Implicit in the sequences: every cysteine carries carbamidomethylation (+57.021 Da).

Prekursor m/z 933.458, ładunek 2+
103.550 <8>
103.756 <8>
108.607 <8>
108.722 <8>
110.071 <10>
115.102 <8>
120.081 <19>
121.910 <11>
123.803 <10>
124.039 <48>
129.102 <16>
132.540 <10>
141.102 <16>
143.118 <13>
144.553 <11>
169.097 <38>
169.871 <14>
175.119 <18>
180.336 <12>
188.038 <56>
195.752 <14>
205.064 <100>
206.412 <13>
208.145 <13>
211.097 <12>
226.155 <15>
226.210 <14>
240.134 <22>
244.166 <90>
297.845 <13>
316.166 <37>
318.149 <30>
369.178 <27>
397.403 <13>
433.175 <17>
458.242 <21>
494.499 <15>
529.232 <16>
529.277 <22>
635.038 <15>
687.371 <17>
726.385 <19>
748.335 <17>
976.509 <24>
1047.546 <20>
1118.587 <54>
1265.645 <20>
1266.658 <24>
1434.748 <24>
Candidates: {"GM(ox)LDPAFAAAAFNLTDPK": "99%"}
Chemical formula: C84H128N20O26S
Theoretical neutral mass: 1864.9029 Da
Share of listed intensity explained: 53%
Bond coverage: 9 of 17
Measured neutral mass: 1864.901 Da
Annotation: b(2) (205.064), y(2) (244.166), y(11) (1118.587), internal PAF (316.166), b(3) (318.149), b(4)-CH4SO (369.178), y(12) isotope (1266.658), y(9) (976.509), internal PAFAAA (529.277), internal PAFAA (458.242), y(12) (1265.645), y(10) (1047.546), F immonium (120.081), b(4) (433.175), y(6) (687.371), b(7) (748.335), y(1)-H2O (129.102), y(2)-H2O (226.155)

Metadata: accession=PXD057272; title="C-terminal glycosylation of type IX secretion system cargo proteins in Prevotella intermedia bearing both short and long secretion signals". Sample origin: Prevotella intermedia ATCC 25611 = DSM 20706. Sample conditions: strain: ATCC 25611; medium: brain-heart infusion and tryptic soy broth with hemin, vitamin K and cysteine; time: 24 h growth. Protease for the digest: trypsin. Data were collected on Orbitrap Fusion Lumos.